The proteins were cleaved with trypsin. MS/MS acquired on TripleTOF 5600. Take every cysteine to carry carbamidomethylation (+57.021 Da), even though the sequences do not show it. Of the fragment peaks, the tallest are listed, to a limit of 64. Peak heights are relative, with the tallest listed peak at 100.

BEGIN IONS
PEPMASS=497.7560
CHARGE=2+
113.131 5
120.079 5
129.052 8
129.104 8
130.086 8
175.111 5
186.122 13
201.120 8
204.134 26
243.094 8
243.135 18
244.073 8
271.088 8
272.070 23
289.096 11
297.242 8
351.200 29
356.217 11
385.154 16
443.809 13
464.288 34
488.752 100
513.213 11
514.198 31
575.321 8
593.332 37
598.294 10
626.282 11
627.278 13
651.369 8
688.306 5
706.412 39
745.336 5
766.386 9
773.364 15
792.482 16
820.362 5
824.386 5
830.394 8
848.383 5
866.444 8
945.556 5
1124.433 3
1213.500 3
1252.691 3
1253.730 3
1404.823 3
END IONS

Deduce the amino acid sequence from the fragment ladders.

The precursor's neutral mass is 993.497 Da, given m/z 497.7560 and charge 2+.

y series from the C-terminal end, starting value H2O + H+ (19.018):
y2 204.134: +185.116 = a gap, perhaps G + K
y3 351.200: +147.066 = F
y4 464.288: +113.088 = L/I
y5 593.332: +129.044 = E
y6 706.412: +113.080 = L/I
y7 866.444: +160.032 = C(+57.02)
Last y ion to MH+: 128.06 = Q

Stepping through the b ions from the N-terminus, beginning from a proton (1.007):
b2 289.096: +288.089 = a gap, perhaps C(+57.02) + Q
b 848.383: +559.287 = a gap, left open
From: last b ion; to: whole peptide (MH+ - H2O); difference: 128.11 = K

b 848.383 plus y 204.134 differs from the neutral mass plus two protons by 57.01 = G

The assignment is QCLELFGK, and calculation gives its mass as 993.495 Da. These steps cannot tell L from I.

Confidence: 0.99
Fragment annotation:
488.75  precursor-18^2
706.41  y6
593.33  y5
464.29  y4
514.20  b4-17
351.20  y3
204.13  y2
272.07  b2-17
243.14  internal LE
385.15  b3-17
773.36  b6-18
186.12  y2-18
627.28  b5-17
289.10  b2
356.22  internal LEL
513.21  b4-18
830.39  b7-18
129.10  y1-18
130.09  y1-17
271.09  b2-18
575.32  y5-18
866.44  y7
120.08  imm. F
848.38  b7